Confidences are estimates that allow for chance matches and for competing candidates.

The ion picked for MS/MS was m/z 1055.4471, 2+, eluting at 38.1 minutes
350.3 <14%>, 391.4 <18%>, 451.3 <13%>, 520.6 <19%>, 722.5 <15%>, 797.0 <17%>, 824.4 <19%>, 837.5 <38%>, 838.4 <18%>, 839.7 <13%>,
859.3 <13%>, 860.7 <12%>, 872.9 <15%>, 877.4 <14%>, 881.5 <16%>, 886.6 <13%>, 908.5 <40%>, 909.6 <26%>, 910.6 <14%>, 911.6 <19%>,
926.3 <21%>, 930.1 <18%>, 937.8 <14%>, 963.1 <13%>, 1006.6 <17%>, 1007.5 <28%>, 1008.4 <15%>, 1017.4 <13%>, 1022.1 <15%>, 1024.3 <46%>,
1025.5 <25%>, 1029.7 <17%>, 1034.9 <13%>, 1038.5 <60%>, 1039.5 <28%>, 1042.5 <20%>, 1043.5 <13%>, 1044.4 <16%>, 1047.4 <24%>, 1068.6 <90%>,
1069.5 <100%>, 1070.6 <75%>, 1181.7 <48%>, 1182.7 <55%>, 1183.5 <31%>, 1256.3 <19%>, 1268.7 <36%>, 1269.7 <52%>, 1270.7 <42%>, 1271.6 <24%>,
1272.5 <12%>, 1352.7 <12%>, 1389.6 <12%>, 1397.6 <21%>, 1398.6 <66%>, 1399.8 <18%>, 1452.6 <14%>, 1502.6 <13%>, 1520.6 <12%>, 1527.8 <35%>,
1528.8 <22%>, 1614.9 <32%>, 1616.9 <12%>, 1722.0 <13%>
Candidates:
1. EGYFSEESLC[+57.0215]ADMAEMLK [very strong]
Elemental formula: C89H136N20O33S3 | Error: +2.6 ppm | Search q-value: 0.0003 | Measured neutral mass: 2108.880 Da | Stretches of unproven order: E1-Y3, F4-E6, M13-E15, M16-K18
Peak labels:
350.3  b3
391.4  y3
722.5  y6
824.4  b7-H2O
837.5  y7
838.4  y7 isotope
908.5  y8
909.6  y8 isotope
911.6  b8-H2O
1042.5  b9
1043.5  b9 isotope
1068.6  y9
1181.7  y10
1268.7  y11
1397.6  y12

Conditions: The sample was taken from Eubacterium limosum. Sample conditions: strain: ATCC 8486; genome: CP019962.1; material: cells; treatment: gamma-butyrobetaine as growth substrate; dose: 50 mM; medium: defined anaerobic low salt medium. The protein sample was treated with trypsin for digestion. Acquired on Orbitrap Fusion. Low-resolution MS/MS; allow 0.5 m/z on fragment masses.